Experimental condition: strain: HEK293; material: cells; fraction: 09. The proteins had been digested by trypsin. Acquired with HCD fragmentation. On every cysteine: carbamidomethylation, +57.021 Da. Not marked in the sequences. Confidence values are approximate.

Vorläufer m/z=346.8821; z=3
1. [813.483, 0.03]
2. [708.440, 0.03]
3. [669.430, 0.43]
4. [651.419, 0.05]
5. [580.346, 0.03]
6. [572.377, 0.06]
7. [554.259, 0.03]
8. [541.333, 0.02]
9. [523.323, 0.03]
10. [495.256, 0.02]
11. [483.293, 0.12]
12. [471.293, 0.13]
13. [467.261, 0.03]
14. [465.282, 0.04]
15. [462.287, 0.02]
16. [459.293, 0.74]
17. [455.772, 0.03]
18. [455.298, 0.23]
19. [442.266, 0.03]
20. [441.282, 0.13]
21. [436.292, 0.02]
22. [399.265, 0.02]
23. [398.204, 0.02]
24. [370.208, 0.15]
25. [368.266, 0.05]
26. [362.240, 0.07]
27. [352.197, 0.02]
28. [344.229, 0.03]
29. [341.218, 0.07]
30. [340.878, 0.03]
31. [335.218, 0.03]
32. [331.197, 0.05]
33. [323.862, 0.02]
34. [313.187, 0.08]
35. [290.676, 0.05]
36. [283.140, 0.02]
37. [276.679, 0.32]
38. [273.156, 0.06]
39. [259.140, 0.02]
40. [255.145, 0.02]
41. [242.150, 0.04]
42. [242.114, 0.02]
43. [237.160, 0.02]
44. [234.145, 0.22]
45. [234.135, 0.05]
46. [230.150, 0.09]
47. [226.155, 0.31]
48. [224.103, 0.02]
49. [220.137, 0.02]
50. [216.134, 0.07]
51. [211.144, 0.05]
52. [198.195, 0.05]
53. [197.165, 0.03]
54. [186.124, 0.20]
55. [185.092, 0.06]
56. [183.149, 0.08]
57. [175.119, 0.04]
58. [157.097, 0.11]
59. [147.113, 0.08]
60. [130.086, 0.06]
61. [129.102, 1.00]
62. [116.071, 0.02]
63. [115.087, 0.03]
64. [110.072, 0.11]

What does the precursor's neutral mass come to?
Subtract 1.00728 from the m/z and multiply the result by 3: 1037.624 Da.

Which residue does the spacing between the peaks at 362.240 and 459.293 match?
A difference of 97.053 is observed; it matches proline (P), residue mass 97.053.

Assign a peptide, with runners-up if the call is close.
PSGKPLPKSK
Reliability: secure

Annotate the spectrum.
y1 at 147.113, y2 at 234.145, y3 at 362.240, y4 at 459.293, y4(2+) at 230.150, y5 at 572.377, y6 at 669.430, y6(2+) at 335.218, y7(2+) at 399.265, y9(2+) at 471.293, b2 at 185.092, b3 at 242.114, b4 at 370.208, b5 at 467.261, b5(2+) at 234.135, b6 at 580.346, b6(2+) at 290.676, y1-18 at 129.102, y1-17 at 130.086, y2-18 at 216.134, y3-18 at 344.229, y4-18 at 441.282, y4-17 at 442.266, y6-18 at 651.419, y9-18(2+) at 462.287, b3-18 at 224.103, b4-18 at 352.197, a2 at 157.097, precursor-18(3+) at 340.878, int(PL-28) at 183.149, int(GK) at 186.124, int(PL) at 211.144, int(KP) at 226.155, int(SGK-18) at 255.145, int(SGK) at 273.156, int(PKS) at 313.187, int(KPLP) at 436.292, int(PLPKS) at 523.323

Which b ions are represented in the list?
b2, b3, b4, b5 and b6.

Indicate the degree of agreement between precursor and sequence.
Error +1.1 ppm vs. calculated m/z 346.8817.

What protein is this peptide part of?
Protein DEK (DEK, P35659), residues 188 to 197.